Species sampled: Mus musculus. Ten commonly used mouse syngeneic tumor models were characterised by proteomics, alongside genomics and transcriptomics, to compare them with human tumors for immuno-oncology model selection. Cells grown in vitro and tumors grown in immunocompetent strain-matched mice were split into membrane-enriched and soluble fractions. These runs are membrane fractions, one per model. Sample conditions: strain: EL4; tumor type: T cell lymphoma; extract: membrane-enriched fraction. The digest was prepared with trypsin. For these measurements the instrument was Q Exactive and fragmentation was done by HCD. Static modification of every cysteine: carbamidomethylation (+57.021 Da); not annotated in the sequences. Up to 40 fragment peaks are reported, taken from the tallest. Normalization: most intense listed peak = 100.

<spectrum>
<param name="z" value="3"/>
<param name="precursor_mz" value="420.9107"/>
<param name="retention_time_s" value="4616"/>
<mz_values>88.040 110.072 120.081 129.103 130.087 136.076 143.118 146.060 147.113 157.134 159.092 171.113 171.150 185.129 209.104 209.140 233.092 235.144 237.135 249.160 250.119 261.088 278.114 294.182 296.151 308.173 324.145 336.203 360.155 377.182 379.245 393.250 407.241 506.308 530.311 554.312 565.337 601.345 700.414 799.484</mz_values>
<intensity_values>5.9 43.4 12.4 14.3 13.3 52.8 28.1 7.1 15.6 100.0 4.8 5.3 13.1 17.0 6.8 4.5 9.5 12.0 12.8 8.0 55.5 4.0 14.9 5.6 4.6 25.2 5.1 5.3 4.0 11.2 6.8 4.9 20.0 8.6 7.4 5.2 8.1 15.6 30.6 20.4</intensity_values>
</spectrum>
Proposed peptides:
1. AINYVVAHVFK	0.99
PTMs: none
Molecular formula: C61H93N15O14
Monoisotopic mass: 1259.7026 Da
Matched intensity: 83%
Backbone bonds with an ion: 8 of 10
From protein: Integrin alpha-L (Itgal, P24063)
Position in protein: 234-244
Species: Mus musculus
Order not shown by the fragments: A1-I2, N3-Y4
Peak assignments:
Imm-H: 110.072
Imm-F: 120.081
y1-H2O: 129.103
y1-NH3: 130.087
Imm-Y: 136.076
VA-CO internal: 143.118
y1: 147.113
a2: 157.134
VA internal: 171.113
b2: 185.129
AH internal: 209.104
HV-CO internal: 209.140
HV internal: 237.135
NY-CO internal: 250.119
NY internal: 278.114
y2: 294.182
VAH internal: 308.173
NYV internal: 377.182
y3: 393.250
VVAH internal: 407.241
y4: 530.311
y5: 601.345
y6: 700.414
y7: 799.484